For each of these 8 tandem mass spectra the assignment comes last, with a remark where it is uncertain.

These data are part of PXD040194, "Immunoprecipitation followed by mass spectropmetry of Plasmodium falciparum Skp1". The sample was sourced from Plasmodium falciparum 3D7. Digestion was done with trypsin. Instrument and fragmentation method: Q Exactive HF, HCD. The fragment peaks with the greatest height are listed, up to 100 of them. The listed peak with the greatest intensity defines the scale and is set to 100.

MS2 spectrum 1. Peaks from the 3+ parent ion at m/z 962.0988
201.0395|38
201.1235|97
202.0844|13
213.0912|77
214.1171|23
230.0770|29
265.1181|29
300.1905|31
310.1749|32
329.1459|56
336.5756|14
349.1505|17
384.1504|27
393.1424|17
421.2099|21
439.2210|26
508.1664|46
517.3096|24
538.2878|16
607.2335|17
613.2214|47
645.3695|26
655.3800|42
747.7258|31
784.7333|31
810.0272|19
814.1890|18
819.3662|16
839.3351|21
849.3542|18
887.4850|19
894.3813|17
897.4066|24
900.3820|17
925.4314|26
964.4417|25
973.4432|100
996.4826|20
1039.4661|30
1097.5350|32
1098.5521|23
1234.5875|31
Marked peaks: 310.1749 = y2+; 439.2210 = y3+; 538.2878 = y4+; 996.4826 = y8+; 1097.5350 = y9+; 1234.5875 = y10+; 973.4432 = y17++; 201.1235 = b2+; 300.1905 = b3+; 421.2099 = y3-H2O+; 964.4417 = y17-H2O++; 329.1459 = internal VND; 384.1504 = internal PGND; 508.1664 = internal NDYD; 613.2214 = internal PGNDND
Candidates:
  SIVNDYDMPGNDNDVHTSENKVEYK selected as M+1 (strong, 85%)
Explained intensity: 47%
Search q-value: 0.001
Source protein: RNA helicase (PF3D7_0810600, Q8IAU1)
Location: 548-572

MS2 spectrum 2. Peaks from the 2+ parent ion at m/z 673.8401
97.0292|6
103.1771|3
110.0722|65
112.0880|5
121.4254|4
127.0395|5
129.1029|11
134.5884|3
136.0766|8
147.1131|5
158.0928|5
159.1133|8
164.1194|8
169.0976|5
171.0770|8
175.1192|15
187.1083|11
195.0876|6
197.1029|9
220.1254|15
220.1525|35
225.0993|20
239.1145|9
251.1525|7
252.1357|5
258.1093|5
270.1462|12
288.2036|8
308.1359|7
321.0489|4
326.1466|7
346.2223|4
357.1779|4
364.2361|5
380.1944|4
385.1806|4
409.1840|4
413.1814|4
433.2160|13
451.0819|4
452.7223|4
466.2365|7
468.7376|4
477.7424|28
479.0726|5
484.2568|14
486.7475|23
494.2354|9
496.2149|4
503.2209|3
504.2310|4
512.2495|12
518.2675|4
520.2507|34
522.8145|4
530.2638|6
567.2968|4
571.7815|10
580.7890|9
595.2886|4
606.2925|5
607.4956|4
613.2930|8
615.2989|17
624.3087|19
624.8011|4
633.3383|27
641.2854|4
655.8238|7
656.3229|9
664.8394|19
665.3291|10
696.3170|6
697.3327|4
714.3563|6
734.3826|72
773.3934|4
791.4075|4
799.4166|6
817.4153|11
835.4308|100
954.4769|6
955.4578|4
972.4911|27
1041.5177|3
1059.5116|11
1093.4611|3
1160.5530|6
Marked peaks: 175.1192 = y1+; 433.2160 = y5+; 520.2507 = y6+; 633.3383 = y7+; 734.3826 = y8+; 835.4308 = y9+; 972.4911 = y10+; 486.7475 = y10++; 1059.5116 = y11+; 530.2638 = y11++; 1160.5530 = y12+; 580.7890 = y12++; 624.3087 = y13++; 187.1083 = b2+; 512.2495 = b5+; 613.2930 = b6+; 158.0928 = y1-NH3+; 503.2209 = y6-NH3+; 817.4153 = y9-H2O+; 954.4769 = y10-H2O+; 955.4578 = y10-NH3+; 477.7424 = y10-H2O++; 1041.5177 = y11-H2O+; 571.7815 = y12-H2O++; 615.2989 = y13-H2O++; 169.0976 = b2-H2O+; 270.1462 = b3-H2O+; 357.1779 = b4-H2O+; 494.2354 = b5-H2O+; 595.2886 = b6-H2O+; 159.1133 = a2+; 484.2568 = a5+; 664.8394 = precursor-H2O++; 665.3291 = precursor-NH3++; 197.1029 = internal SH-CO; 225.0993 = internal SH; 239.1145 = internal HT; 308.1359 = internal TSH-H2O; 326.1466 = internal TSH; 413.1814 = internal STSH; 110.0722 = imm. H; 112.0880 = imm. R-NH3
Candidates:
  VSTSHTTISGGGSR (very strong, 99%)
Explained intensity: 72%
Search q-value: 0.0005
Source protein: Keratin, type II cytoskeletal 1 (KRT1, P04264)
Location: 505-518

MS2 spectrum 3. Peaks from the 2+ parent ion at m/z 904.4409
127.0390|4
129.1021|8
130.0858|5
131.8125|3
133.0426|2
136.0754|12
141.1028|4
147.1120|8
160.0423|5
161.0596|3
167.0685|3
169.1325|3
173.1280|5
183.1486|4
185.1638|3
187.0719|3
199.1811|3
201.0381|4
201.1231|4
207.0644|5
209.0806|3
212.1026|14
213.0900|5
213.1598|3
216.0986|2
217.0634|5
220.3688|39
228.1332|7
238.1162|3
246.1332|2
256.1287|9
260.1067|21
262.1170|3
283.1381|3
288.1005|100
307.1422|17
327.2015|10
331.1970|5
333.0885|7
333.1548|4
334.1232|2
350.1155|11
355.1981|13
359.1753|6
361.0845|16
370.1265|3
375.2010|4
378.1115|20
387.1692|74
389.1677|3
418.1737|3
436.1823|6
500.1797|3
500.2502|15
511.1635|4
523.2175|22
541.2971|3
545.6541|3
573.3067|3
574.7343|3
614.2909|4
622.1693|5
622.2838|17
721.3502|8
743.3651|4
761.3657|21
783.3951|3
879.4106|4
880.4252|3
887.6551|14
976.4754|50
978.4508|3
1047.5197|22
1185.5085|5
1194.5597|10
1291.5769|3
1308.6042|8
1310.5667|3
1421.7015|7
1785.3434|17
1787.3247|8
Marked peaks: 147.1120 = y1+; 307.1422 = y2+; 436.1823 = y3+; 523.2175 = y4+; 622.2838 = y5+; 721.3502 = y6+; 879.4106 = y8+; 976.4754 = y9+; 1047.5197 = y10+; 1194.5597 = y11+; 1308.6042 = y12+; 1421.7015 = y13+; 288.1005 = b3+; 387.1692 = b4+; 500.2502 = b5+; 614.2909 = b6+; 761.3657 = b7+; 129.1021 = y1-H2O+; 130.0858 = y1-NH3+; 418.1737 = y3-H2O+; 1291.5769 = y12-NH3+; 743.3651 = b7-H2O+; 260.1067 = a3+; 359.1753 = a4+; 185.1638 = internal VL-CO; 213.1598 = internal VL; 228.1332 = internal LN; 238.1162 = internal APS-H2O; 256.1287 = internal APS; 262.1170 = internal NF; 327.2015 = internal VLN; 333.1548 = internal NFA; 355.1981 = internal PSAV; 375.2010 = internal LNF; 541.2971 = internal PSAVVS; 133.0426 = imm. C(cam)
Candidates:
  (fo)-AGMVLNFAPSAVVSEC(cam)K (strong, 90%)
Explained intensity: 64%
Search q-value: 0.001
Source protein: Elongation factor 1-alpha (PF3D7_1357000, Q8I0P6)
Location: 260-276

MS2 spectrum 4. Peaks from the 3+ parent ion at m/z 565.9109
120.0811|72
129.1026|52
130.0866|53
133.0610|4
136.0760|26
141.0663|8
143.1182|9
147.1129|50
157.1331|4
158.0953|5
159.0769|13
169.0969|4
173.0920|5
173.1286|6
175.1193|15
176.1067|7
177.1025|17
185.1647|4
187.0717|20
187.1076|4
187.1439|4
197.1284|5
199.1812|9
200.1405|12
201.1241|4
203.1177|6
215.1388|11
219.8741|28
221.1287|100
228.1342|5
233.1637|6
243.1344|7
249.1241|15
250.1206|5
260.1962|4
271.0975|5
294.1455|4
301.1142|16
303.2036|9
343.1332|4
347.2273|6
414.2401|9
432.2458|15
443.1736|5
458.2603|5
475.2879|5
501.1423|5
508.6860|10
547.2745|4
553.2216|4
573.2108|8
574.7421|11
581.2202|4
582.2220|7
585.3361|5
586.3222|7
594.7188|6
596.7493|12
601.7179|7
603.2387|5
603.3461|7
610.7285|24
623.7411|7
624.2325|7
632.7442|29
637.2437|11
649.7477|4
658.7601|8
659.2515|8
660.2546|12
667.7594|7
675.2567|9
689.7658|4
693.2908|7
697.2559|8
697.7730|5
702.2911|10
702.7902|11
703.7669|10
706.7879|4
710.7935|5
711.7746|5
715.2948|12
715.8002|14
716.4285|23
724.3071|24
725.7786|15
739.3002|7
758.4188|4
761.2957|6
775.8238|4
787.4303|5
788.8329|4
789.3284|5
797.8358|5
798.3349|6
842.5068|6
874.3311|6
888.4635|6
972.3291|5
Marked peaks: 147.1129 = y1+; 303.2036 = y3+; 432.2458 = y4+; 547.2745 = y5+; 667.7594 = y11++; 724.3071 = y12++; 797.8358 = y13++; 249.1241 = b2+; 129.1026 = y1-H2O+; 130.0866 = y1-NH3+; 414.2401 = y4-H2O+; 658.7601 = y11-H2O++; 659.2515 = y11-NH3++; 715.2948 = y12-H2O++; 715.8002 = y12-NH3++; 788.8329 = y13-H2O++; 789.3284 = y13-NH3++; 221.1287 = a2+; 120.0811 = imm. F; 136.0760 = imm. Y; 798.3349 = y13++ isotope
Candidates:
  TFLENNQYTDEGVK plus a calcium ion in place of two protons (+37.947 Da), site not determined (strong, 90%)
Source protein: Phosphoethanolamine N-methyltransferase (PMT, Q8IDQ9)
Location: 12-25

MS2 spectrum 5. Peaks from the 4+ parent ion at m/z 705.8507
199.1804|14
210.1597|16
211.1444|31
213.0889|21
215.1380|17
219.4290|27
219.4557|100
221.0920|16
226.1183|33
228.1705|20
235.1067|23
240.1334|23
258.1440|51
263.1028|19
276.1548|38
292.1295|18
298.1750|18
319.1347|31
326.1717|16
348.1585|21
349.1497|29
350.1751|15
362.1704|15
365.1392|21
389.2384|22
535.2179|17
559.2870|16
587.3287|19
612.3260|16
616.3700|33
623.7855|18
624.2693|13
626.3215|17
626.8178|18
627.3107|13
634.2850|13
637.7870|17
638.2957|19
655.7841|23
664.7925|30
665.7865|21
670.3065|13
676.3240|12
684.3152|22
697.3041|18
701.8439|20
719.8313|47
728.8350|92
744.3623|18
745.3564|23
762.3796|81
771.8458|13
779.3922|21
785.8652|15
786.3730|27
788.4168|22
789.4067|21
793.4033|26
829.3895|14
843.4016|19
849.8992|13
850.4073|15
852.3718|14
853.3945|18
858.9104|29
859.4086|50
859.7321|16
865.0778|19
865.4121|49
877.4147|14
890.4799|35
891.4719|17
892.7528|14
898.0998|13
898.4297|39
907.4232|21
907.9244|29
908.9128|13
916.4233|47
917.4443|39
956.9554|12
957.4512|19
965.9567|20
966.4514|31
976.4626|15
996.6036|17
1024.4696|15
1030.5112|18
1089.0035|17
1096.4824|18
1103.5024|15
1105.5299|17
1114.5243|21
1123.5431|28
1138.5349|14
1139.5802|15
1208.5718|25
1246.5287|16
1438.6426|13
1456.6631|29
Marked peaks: nothing assigned
Candidates: unidentified

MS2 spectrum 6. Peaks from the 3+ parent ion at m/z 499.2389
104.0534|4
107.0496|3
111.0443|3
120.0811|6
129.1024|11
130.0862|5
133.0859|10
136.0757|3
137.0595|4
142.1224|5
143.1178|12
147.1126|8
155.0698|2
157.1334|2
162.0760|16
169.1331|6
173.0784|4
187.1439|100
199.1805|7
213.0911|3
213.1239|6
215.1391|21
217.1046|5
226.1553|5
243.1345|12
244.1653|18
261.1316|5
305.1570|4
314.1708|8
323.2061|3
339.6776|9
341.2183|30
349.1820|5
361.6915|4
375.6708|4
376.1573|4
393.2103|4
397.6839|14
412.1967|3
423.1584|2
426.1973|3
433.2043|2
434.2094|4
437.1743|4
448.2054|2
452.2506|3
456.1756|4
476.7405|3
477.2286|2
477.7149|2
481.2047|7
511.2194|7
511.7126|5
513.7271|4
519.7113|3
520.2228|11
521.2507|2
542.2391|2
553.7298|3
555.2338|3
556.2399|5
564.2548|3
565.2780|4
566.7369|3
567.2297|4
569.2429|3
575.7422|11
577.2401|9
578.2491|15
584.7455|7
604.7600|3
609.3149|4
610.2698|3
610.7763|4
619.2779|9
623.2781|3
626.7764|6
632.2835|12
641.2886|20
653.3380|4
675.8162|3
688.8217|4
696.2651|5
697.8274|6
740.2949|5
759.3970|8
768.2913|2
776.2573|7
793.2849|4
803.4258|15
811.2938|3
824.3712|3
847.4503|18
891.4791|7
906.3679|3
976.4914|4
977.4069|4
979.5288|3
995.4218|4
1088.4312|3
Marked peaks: 147.1126 = y1+; 244.1653 = y2+; 341.2183 = y3+; 520.2228 = y9++; 584.7455 = y10++; 641.2886 = y11++; 697.8274 = y12++; 215.1391 = b2+; 129.1024 = y1-H2O+; 130.0862 = y1-NH3+; 226.1553 = y2-H2O+; 323.2061 = y3-H2O+; 452.2506 = y4-H2O+; 511.2194 = y9-H2O++; 511.7126 = y9-NH3++; 575.7422 = y10-H2O++; 632.2835 = y11-H2O++; 688.8217 = y12-H2O++; 187.1439 = a2+; 314.1708 = internal IEA; 104.0534 = imm. M
Candidates:
  TLIEALDTMEPPK, carrying a calcium ion in place of two protons (+37.947 Da) at an undetermined site (strong, 90%)
Source protein: Elongation factor 1-alpha (PF3D7_1357000, Q8I0P6)
Location: 213-225

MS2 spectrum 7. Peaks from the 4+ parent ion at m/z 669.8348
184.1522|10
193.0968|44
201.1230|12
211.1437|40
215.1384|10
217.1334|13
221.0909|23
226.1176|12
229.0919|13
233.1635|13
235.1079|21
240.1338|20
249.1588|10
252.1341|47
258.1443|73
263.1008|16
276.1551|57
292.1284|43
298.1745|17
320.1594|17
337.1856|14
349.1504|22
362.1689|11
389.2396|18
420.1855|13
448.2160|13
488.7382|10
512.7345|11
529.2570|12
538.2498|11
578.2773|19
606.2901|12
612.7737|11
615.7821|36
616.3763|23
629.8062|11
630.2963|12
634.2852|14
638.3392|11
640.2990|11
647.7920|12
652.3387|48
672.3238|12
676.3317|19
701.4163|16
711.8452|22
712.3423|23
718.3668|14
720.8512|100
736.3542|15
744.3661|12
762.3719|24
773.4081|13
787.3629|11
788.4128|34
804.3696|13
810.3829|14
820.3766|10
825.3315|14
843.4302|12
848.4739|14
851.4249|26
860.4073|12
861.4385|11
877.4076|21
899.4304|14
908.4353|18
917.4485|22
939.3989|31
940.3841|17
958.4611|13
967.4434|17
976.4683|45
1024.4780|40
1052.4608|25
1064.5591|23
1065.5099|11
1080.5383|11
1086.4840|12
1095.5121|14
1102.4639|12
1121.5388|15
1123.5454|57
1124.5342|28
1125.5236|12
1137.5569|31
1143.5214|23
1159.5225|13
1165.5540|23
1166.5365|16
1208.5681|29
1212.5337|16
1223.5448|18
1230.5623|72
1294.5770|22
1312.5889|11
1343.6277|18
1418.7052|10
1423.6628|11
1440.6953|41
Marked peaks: 276.1551 = y2+; 389.2396 = y3+; 616.3763 = y5+; 788.4128 = y7+; 1143.5214 = y10+; 1230.5623 = y11+; 615.7821 = y11++; 1343.6277 = y12+; 672.3238 = y12++; 1440.6953 = y13+; 720.8512 = y13++; 908.4353 = y16++; 320.1594 = b3+; 448.2160 = b4+; 634.2852 = b6+; 762.3719 = b7+; 861.4385 = b8+; 976.4683 = b9+; 488.7382 = b9++; 1123.5454 = b10+; 258.1443 = y2-H2O+; 1125.5236 = y10-H2O+; 1212.5337 = y11-H2O+; 1423.6628 = y13-NH3+; 711.8452 = y13-H2O++; 712.3423 = y13-NH3++; 899.4304 = y16-H2O++; 744.3661 = b7-H2O+; 843.4302 = b8-H2O+; 958.4611 = b9-H2O+; 606.2901 = a6+; 193.0968 = internal GY-CO; 201.1230 = internal IS; 211.1437 = internal IP; 221.0909 = internal GY; 235.1079 = internal DF-CO; 263.1008 = internal DF; 292.1284 = internal YQ; 298.1745 = internal PIS; 349.1504 = internal GYQ; 362.1689 = internal VDF; 420.1855 = internal GYQA
Candidates:
  VGYQADKVDFIPISGFEGDNLIEK with a sodium ion in place of a proton (+21.982 Da) (unlocalised) (strong, 90%)
Source protein: Elongation factor 1-alpha (PF3D7_1357000, Q8I0P6)
Location: 179-202

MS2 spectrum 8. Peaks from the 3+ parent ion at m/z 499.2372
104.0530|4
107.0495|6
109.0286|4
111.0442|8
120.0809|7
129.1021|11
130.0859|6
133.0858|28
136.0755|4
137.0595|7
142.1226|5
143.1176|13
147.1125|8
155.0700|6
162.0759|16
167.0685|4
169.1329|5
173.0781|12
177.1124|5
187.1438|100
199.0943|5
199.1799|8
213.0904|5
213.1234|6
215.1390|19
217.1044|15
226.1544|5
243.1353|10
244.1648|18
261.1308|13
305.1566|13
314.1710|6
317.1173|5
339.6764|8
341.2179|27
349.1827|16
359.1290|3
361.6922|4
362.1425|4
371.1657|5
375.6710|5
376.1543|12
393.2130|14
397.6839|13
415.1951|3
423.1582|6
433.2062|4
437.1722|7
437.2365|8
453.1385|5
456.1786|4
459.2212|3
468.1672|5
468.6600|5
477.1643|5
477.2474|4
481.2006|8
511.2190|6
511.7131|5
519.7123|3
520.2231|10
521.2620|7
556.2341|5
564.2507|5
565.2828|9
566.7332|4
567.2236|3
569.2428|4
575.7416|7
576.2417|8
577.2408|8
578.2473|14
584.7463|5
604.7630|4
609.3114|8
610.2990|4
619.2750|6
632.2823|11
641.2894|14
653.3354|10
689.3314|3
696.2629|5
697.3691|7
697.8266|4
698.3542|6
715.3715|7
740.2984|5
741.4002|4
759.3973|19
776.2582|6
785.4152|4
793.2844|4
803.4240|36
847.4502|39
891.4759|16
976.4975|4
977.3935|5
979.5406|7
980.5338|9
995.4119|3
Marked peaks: 147.1125 = y1+; 244.1648 = y2+; 341.2179 = y3+; 740.2984 = y6+; 520.2231 = y9++; 584.7463 = y10++; 641.2894 = y11++; 697.8266 = y12++; 215.1390 = b2+; 129.1021 = y1-H2O+; 130.0859 = y1-NH3+; 226.1544 = y2-H2O+; 362.1425 = y6-NH3++; 511.2190 = y9-H2O++; 511.7131 = y9-NH3++; 575.7416 = y10-H2O++; 632.2823 = y11-H2O++; 187.1438 = a2+; 314.1710 = internal IEA; 104.0530 = imm. M; 576.2417 = y10-H2O++ isotope
Candidates:
  TLIEALDTMEPPK plus a calcium ion in place of two protons (+37.947 Da), site not determined (strong, 90%)
Source protein: Elongation factor 1-alpha (PF3D7_1357000, Q8I0P6)
Location: 213-225